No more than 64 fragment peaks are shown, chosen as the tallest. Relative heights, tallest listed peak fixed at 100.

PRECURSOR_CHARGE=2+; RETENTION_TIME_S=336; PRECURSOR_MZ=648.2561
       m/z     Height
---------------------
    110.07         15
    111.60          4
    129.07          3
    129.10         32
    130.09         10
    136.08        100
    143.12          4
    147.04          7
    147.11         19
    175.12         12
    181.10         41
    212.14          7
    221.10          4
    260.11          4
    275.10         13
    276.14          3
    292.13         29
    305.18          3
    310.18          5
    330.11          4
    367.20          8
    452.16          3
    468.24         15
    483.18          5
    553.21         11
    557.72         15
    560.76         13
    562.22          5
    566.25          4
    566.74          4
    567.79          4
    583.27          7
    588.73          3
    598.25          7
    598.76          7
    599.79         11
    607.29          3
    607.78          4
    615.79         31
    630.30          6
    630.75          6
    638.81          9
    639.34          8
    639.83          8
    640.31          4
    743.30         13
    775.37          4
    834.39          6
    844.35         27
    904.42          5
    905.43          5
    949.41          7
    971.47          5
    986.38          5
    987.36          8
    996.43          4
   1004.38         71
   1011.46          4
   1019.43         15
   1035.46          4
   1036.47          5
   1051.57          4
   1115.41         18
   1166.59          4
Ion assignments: y1 +K 147.11; y2 +Y 310.18; y3 +G 367.20; y4 +T 468.24; y5 +D 583.27; y6 +C(cam) 743.30; y7 +T 844.35; y8 +C(cam) 1004.38; b2 +YQ 292.13; b3 +C(cam) 452.16; b4 +T 553.21; y1-H2O 129.10; y1-NH3 130.09; y5-NH3 566.25; y8-H2O 986.38; y8-NH3 987.36; y9-NH3 1115.41; y9-H2O^2+ 557.72; b2-NH3 275.10; immonium Y 136.08
Top hit: YQC(cam)TC(cam)DTGYK
ID confidence: 0.99
Chemical formula: C53H78N14O20S2; Theoretical neutral mass: 1294.4958 Da; Error: +1.4 ppm; Explained intensity: 56%; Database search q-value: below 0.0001; Order not shown by the fragments: Y1-Q2

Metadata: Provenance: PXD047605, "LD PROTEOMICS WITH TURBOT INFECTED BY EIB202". The sample derives from Scophthalmus maximus. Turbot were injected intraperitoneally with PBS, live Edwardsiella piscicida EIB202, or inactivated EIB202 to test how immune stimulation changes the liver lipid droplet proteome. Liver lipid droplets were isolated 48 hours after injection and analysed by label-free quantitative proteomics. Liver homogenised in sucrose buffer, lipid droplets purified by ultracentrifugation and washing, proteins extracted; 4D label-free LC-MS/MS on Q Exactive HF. Sample conditions: material: liver lipid droplets; time: 48 hours post-injection; treatment: PBS injection (control). Cleavage enzyme: trypsin. MS2 spectra: HCD, acquired on Q Exactive HF.